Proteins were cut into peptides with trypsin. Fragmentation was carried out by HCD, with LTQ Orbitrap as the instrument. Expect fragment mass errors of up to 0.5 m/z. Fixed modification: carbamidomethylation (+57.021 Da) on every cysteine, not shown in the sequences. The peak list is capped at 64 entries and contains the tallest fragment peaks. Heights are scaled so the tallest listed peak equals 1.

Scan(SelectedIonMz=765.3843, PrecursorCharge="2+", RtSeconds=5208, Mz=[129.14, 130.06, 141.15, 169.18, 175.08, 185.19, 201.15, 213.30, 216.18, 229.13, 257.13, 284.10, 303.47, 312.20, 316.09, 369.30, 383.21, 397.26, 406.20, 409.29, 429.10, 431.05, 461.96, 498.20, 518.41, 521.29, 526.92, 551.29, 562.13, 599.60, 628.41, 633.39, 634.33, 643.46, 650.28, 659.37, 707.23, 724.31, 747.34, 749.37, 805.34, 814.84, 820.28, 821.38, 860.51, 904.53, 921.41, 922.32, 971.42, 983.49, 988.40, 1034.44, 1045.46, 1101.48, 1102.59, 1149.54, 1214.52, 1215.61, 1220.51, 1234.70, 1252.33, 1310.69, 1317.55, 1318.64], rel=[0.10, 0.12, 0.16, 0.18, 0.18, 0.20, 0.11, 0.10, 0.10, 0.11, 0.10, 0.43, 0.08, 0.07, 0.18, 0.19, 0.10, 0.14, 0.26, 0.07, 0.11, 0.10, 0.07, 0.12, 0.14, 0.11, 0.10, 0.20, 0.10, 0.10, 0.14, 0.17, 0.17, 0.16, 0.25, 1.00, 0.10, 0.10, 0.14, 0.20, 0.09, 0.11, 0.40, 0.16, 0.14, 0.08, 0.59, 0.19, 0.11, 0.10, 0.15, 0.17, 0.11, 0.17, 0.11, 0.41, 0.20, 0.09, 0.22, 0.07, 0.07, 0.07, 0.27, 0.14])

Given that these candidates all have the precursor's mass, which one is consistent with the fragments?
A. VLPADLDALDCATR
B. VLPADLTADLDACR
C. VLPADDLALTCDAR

B = VLPADLTADLDACR.

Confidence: 0.99
Fragment annotation: 659.37 = y12++; 921.41 = y8; 1149.54 = y10; 820.28 = y7; 1317.55 = y12; 406.20 = y3; 1220.51 = y11; 749.37 = y6; 185.19 = a2; 922.32 = y8 iso1; 175.08 = y1; 1034.44 = y9; 634.33 = y5; 821.38 = y7 iso1; 1318.64 = y12 iso1; 521.29 = y4